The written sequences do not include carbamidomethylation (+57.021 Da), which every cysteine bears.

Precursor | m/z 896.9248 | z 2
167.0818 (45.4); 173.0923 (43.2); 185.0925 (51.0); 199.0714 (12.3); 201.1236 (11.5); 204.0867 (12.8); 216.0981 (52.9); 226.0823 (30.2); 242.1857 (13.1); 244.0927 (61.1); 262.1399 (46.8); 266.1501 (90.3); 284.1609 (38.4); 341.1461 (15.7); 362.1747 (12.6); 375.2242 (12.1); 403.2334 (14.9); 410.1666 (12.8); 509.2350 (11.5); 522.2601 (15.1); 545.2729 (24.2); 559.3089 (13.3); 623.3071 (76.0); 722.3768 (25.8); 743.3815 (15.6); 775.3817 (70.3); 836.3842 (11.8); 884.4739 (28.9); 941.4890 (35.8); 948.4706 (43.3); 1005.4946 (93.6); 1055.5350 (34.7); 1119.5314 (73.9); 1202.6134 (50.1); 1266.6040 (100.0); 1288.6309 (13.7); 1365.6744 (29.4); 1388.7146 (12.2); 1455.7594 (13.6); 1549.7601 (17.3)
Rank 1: NEPSVFNGPEVTM[+15.9949]LKD
Confidence in the match: 99%
Alternative assignments: -
Elemental formula: C77H121N19O28S; Theoretical neutral mass: 1791.8349 Da; Precursor mass error: +0.1 ppm; Cleavages seen: 12 of 15; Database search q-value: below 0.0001; Source protein: Neutral alpha-glucosidase AB (Ganab, Q8BHN3); Taxon: Mus musculus; Residues whose order the peaks leave open: N1-E2, P9-E10, K15-D16
Annotated peaks: 167.0818: int. PS-H2O; 185.0925: int. PS; 201.1236: int. VT; 216.0981: a2; 226.0823: b2-H2O; 242.1857: int. LK; 244.0927: b2; 262.1399: y2; 266.1501: int. PSV-H2O; 284.1609: int. PSV; 341.1461: b3; 362.1747: int. TM[+15.9949]L; 375.2242: y3; 410.1666: b4-H2O; 509.2350: b5-H2O; 522.2601: y4; 545.2729: int. PSVFN; 559.3089: y5-CH4SO; 623.3071: y5; 722.3768: y6; 743.3815: y14-CH4SO^2; 775.3817: y14^2; 884.4739: y8-CH4SO; 941.4890: y9-CH4SO; 948.4706: y8; 1005.4946: y9; 1055.5350: y10-CH4SO; 1119.5314: y10; 1202.6134: y11-CH4SO; 1266.6040: y11; 1365.6744: y12; 1388.7146: y13-CH4SO; 1549.7601: y14

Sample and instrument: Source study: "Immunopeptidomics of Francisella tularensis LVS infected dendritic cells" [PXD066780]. The study identifies MHC class II peptides from Francisella tularensis presented by mouse bone marrow-derived dendritic cells infected with the LVS strain or its dsbA deletion mutant, with lipopolysaccharide-stimulated uninfected cells as controls. It also compares the proteomes of in vitro cultured LVS and LVS dsbA mutant bacteria by label-free quantitation. Enzyme: none (no digestion step). The data come from Q Exactive.